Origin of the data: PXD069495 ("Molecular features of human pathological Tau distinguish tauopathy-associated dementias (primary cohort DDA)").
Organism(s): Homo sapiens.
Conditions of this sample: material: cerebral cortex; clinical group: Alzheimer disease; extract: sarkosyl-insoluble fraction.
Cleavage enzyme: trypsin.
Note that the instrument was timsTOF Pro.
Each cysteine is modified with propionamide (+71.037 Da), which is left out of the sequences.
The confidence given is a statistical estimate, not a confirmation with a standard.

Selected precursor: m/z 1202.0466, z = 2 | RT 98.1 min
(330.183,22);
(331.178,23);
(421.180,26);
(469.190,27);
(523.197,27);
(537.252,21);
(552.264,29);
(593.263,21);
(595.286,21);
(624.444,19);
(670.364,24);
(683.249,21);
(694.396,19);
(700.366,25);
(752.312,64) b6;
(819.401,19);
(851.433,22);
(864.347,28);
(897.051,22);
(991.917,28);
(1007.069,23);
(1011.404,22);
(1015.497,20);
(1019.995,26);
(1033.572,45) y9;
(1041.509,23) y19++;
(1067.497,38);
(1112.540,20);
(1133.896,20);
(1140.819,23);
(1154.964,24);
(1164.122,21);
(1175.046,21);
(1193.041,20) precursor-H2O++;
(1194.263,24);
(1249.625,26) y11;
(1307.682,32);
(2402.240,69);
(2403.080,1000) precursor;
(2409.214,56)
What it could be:
1. FCLEGMEESGSEGLDELIFAR (tentative, 60%)